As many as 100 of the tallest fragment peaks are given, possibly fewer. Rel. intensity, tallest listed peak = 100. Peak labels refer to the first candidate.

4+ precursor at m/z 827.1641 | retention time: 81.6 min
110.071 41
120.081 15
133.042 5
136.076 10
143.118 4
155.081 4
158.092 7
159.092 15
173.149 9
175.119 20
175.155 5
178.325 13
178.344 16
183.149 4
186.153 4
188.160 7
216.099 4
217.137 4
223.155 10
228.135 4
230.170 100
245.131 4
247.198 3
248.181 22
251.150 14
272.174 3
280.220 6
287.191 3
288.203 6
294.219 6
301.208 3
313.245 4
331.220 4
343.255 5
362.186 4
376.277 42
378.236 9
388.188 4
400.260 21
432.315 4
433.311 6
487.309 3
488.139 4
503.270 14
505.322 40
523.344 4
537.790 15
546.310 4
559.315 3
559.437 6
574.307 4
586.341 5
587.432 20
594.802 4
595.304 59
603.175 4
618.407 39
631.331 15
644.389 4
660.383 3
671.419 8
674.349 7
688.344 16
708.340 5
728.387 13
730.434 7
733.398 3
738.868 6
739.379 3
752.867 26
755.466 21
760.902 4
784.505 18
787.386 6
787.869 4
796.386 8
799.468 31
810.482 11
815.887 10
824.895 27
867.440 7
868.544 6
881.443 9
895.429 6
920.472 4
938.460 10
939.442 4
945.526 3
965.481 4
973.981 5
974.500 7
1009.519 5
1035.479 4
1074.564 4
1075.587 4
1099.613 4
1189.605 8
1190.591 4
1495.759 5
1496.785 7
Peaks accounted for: 376.277 [y1 +K[TMT6plex]], 505.322 [y2 +E], 618.407 [y3 +L], 755.466 [y4 +H], 378.236 [y4 2+], 868.544 [y5 +L], 1099.613 [y7 +C[Carbamidomethyl]A], 587.432 [b1 +[TMT6plex]-K[TMT6plex]], 294.219 [b1 2+], 400.260 [b3 2+ +PD], 1074.564 [b5 +C[Carbamidomethyl]D], 537.790 [b5 2+], 1189.605 [b6 +D], 595.304 [b6 2+], 688.344 [b7 2+ +W], 752.867 [b8 2+ +E], 796.386 [b9 2+ +S], 824.895 [b10 2+ +G], 881.443 [b11 2+ +L], 938.460 [b12 2+ +N], 973.981 [b13 2+ +A], 487.309 [y2-H2O], 787.386 [b9-H2O 2+], 787.869 [b9-NH3 2+], 815.887 [b10-H2O 2+], 559.437 [a1], 223.155 [internal LH-CO], 228.135 [internal LN], 251.150 [internal LH], 603.175 [internal PDC[Carbamidomethyl]DD], 110.071 [immonium H], 133.042 [immonium C(cam)], 159.092 [immonium W], 230.170 [tag ion]
Candidate sequences:
1) [TMT6plex]-K[TMT6plex]PDC[Carbamidomethyl]DDWESGLNAMEC[Carbamidomethyl]ALHLEK[TMT6plex] | very high
Mods: a TMT 6/10/11-plex tag on the N-terminus, a TMT 6/10/11-plex tag on K1, carbamidomethylation on C4, carbamidomethylation on C16 and a TMT 6/10/11-plex tag on K22; Molecular formula: C133[13C]12H228N33[15N]3O45S3; Bonds covered: 17 of 21; Residues the ladder does not order: P2-D3, C4-D5, M14-E15, C16-A17

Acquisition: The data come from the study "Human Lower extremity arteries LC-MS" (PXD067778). Biological source: Homo sapiens. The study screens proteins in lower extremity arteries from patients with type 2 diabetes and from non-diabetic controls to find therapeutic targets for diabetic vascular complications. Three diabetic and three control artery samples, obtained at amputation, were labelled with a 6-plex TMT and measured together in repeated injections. Sample conditions: material: lower extremity artery. Enzyme used for proteolysis: trypsin. Instrument used: TripleTOF 5600. Fragmentation used: HCD.